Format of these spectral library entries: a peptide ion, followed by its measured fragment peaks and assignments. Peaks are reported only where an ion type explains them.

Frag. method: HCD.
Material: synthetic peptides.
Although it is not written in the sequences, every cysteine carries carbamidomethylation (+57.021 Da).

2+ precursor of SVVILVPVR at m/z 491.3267
{159.113, 59} a(2)
{175.119, 8} y(1)
{185.165, 29} internal-VI-CO
{187.108, 65} b(2)
{197.129, 2} internal-VP
{199.181, 5} internal-IL-CO
{213.160, 17} internal-VI
{227.176, 5} internal-IL
{268.166, 1} b(3)-H2O
{286.176, 43} b(3)
{326.244, 6} internal-VIL
{354.212, 13} y(3)-NH3
{371.239, 28} y(3)
{381.249, 2} b(4)-H2O
{399.260, 9} b(4)
{453.283, 2} y(4)-NH3
{470.309, 44} y(4)
{494.334, 1} b(5)-H2O
{512.345, 2} b(5)
{583.393, 100} y(5)
{696.477, 64} y(6)
{795.546, 43} y(7)
Confidence in the match: near certain, 99%

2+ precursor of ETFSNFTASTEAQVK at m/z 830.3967
{120.081, 28} F immonium
{130.086, 7} y(1)-NH3
{147.112, 13} y(1)
{213.086, 15} b(2)-H2O
{231.097, 17} b(2)
{246.180, 11} y(2)
{349.152, 9} internal-FSN
{360.154, 26} b(3)-H2O
{374.242, 7} y(3)
{445.276, 17} y(4)
{447.186, 9} b(4)-H2O
{465.199, 7} b(4)
{561.229, 10} b(5)-H2O
{574.320, 9} y(5)
{579.250, 8} b(5)
{675.369, 15} y(6)
{706.355, 9} y(13)-H2O^2
{708.303, 18} b(6)-H2O
{709.293, 9} b(6)-NH3
{715.355, 14} y(13)^2
{762.400, 37} y(7)
{821.400, 7} parent-H2O^2
{833.436, 51} y(8)
{934.482, 100} y(9)
{1081.550, 64} y(10)
{1195.588, 31} y(11)
{1282.634, 20} y(12)
Confidence in the match: near certain, 99%

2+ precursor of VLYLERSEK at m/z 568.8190
{129.103, 4} y(1)-H2O
{130.087, 4} y(1)-NH3
{136.076, 22} Y immonium
{147.113, 8} y(1)
{185.165, 83} a(2)
{213.160, 43} b(2)
{249.160, 12} internal-LY-CO
{258.146, 1} y(2)-H2O
{276.156, 1} y(2)
{277.155, 5} internal-LY
{363.188, 2} y(3)
{376.224, 9} b(3)
{381.212, 3} y(6)^2
{453.739, 2} y(7)-H2O^2
{454.231, 2} y(7)-NH3^2
{462.743, 52} y(7)^2
{510.281, 1} y(8)-H2O^2
{519.286, 46} y(4)
{559.815, 2} parent-H2O^2
{562.298, 2} internal-YLER
{630.322, 3} y(5)-H2O
{631.310, 2} y(5)-NH3
{648.332, 22} y(5)
{743.406, 3} y(6)-H2O
{744.396, 2} y(6)-NH3
{761.416, 38} y(6)
{774.453, 1} b(6)
{861.485, 1} b(7)
{906.468, 5} y(7)-H2O
{907.459, 6} y(7)-NH3
{924.479, 100} y(7)
{962.531, 2} a(8)
{990.528, 5} b(8)
{1037.564, 13} y(8)
Confidence in the match: near certain, 99%

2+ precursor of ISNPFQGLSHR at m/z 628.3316
{101.071, 5} Q immonium
{110.072, 15} H immonium
{120.081, 25} F immonium
{173.128, 12} a(2)
{175.119, 34} y(1)
{183.113, 7} b(2)-H2O
{201.123, 15} b(2)
{202.082, 10} internal-SN
{212.102, 5} internal-NP
{217.134, 27} internal-PF-CO
{245.128, 11} internal-PF
{258.145, 3} internal-GLS
{276.132, 4} internal-FQ
{297.156, 7} b(3)-H2O
{298.140, 5} b(3)-NH3
{312.179, 5} y(2)
{340.679, 5} y(6)-NH3^2
{359.171, 5} internal-NPF
{373.187, 14} internal-PFQ
{399.212, 19} y(3)
{462.242, 4} y(8)-H2O^2
{462.739, 7} y(8)-NH3^2
{471.251, 34} y(8)^2
{512.292, 5} y(4)
{542.262, 3} b(5)-NH3
{552.291, 4} y(5)-NH3
{569.316, 70} y(5)
{679.362, 8} y(6)-H2O
{680.347, 15} y(6)-NH3
{697.373, 60} y(6)
{827.416, 5} y(7)-NH3
{844.443, 39} y(7)
{941.495, 100} y(8)
{1038.510, 8} y(9)-NH3
{1055.540, 12} y(9)
{1125.550, 4} y(10)-NH3
{1142.572, 14} y(10)
Confidence in the match: near certain, 99%